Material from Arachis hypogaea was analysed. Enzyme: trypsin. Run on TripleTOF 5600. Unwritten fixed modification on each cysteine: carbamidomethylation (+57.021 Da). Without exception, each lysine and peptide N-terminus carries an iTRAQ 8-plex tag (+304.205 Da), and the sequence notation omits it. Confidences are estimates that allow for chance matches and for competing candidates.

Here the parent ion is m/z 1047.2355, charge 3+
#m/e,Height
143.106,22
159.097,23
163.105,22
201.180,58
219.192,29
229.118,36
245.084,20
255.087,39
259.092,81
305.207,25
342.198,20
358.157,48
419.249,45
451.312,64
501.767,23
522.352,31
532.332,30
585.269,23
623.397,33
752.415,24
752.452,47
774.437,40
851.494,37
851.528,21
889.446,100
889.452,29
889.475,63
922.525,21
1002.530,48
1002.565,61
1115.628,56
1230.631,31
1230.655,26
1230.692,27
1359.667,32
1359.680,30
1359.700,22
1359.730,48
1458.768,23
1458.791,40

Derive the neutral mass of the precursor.
3138.685 Da [(m/z − 1.00728) × 3].

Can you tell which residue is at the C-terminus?
Lysine, i.e. K.

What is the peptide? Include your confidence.
NLNQDILDEVIEVSSDEAVETAK 99%

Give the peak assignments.
- 451.312: y1
- 522.352: y2
- 623.397: y3
- 752.452: y4
- 851.528: y5
- 419.249: b1
- 532.332: b2
- 774.437: b4
- 889.475: b5
- 1002.565: b6
- 1115.628: b7
- 1230.655: b8
- 1359.700: b9
- 1458.768: b10
- 342.198: internal DIL
- 358.157: internal LDE